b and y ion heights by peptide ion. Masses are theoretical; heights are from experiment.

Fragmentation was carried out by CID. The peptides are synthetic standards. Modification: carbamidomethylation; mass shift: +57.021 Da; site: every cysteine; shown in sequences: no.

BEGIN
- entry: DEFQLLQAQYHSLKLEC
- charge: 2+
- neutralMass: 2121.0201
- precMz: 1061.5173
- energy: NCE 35
- 308.091(1) <y2>
- 392.145(4) <b3>
- 421.175(3) <y3>
- 520.204(7) <b4>
- 549.270(16) <y4>
- 589.287(1) <y9²⁺>
- 624.806(2) <y10²⁺>
- 633.288(17) <b5>
- 662.354(7) <y5>
- 687.328(2) <b11²⁺>
- 688.835(3) <y11²⁺>
- 745.377(6) <y12²⁺>
- 746.372(19) <b6>
- 749.386(18) <y6>
- 787.386(3) <b13²⁺>
- 801.919(7) <y13²⁺>
- 851.433(5) <b14²⁺>
- 874.430(10) <b7>
- 886.445(20) <y7>
- 907.975(29) <b15²⁺>
- 939.483(23) <y15²⁺>
- 945.468(16) <b8>
- 972.497(100) <b16²⁺>
- 1004.004(39) <y16²⁺>
- 1049.508(23) <y8>
- 1073.526(2) <b9>
- 1177.567(14) <y9>
- 1236.589(8) <b10>
- 1248.604(32) <y10>
- 1373.648(18) <b11>
- 1376.663(18) <y11>
- 1460.680(9) <b12>
- 1489.747(19) <y12>
- 1573.765(21) <b13>
- 1602.831(6) <y13>
- 1701.859(9) <b14>
- 1730.889(1) <y14>
- 1814.944(2) <b15>
- 1877.958(1) <y15>
- 1943.986(1) <b16>
END

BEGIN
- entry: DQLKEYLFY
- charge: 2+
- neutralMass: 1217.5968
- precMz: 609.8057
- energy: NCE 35
- 182.081(11) <y1>
- 243.140(1) <b4²⁺>
- 244.093(13) <b2>
- 329.150(64) <y2>
- 357.177(9) <b3>
- 389.193(1) <b6²⁺>
- 431.721(2) <y6²⁺>
- 442.234(5) <y3>
- 445.735(6) <b7²⁺>
- 485.272(3) <b4>
- 488.263(1) <y7²⁺>
- 519.269(50) <b8²⁺>
- 552.292(1) <y8²⁺>
- 614.314(1) <b5>
- 734.340(4) <y5>
- 777.378(12) <b6>
- 862.435(16) <y6>
- 890.462(100) <b7>
- 975.519(20) <y7>
- 1037.530(61) <b8>
END

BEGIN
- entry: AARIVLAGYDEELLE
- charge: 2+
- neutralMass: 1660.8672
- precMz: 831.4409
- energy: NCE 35
- 261.145(5) <y2>
- 299.183(3) <b3>
- 348.232(1) <b7²⁺>
- 374.229(4) <y3>
- 412.267(3) <b4>
- 458.274(1) <b9²⁺>
- 503.271(2) <y4>
- 511.335(16) <b5>
- 515.788(1) <b10²⁺>
- 580.309(2) <b11²⁺>
- 624.419(19) <b6>
- 632.314(3) <y5>
- 644.830(17) <b12²⁺>
- 695.456(26) <b7>
- 701.372(100) <b13²⁺>
- 747.341(5) <y6>
- 752.478(5) <b8>
- 757.914(81) <b14²⁺>
- 910.404(2) <y7>
- 915.541(16) <b9>
- 967.425(11) <y8>
- 1030.568(6) <b10>
- 1038.463(13) <y9>
- 1151.547(11) <y10>
- 1159.611(6) <b11>
- 1250.615(1) <y11>
- 1288.653(16) <b12>
- 1363.699(1) <y12>
- 1401.737(26) <b13>
- 1514.821(1) <b14>
END

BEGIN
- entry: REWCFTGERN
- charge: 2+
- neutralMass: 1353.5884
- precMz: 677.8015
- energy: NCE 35
- 286.151(9) <b2>
- 289.162(32) <y2>
- 362.175(2) <y6²⁺>
- 390.168(1) <b5²⁺>
- 418.204(4) <y3>
- 442.190(1) <y7²⁺>
- 469.203(2) <b7²⁺>
- 472.230(12) <b3>
- 475.226(13) <y4>
- 535.230(2) <y8²⁺>
- 576.274(11) <y5>
- 599.751(12) <y9²⁺>
- 611.775(100) <b9²⁺>
- 632.261(52) <b4>
- 723.342(15) <y6>
- 779.329(24) <b5>
- 880.377(24) <b6>
- 883.373(5) <y7>
- 937.398(14) <b7>
- 1066.441(62) <b8>
- 1069.452(31) <y8>
- 1198.495(16) <y9>
- 1222.542(2) <b9>
END

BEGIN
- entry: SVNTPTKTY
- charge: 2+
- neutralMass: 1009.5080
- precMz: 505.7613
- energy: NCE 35
- 182.081(25) <y1>
- 187.108(17) <b2>
- 283.129(41) <y2>
- 301.151(8) <b3>
- 305.166(1) <y5²⁺>
- 355.690(1) <y6²⁺>
- 364.701(1) <b7²⁺>
- 402.198(40) <b4>
- 411.224(4) <y3>
- 412.711(14) <y7²⁺>
- 415.224(21) <b8²⁺>
- 462.245(2) <y8²⁺>
- 512.271(2) <y4>
- 600.299(2) <b6>
- 609.324(100) <y5>
- 710.372(23) <y6>
- 728.394(37) <b7>
- 824.415(61) <y7>
- 829.441(43) <b8>
- 923.483(1) <y8>
END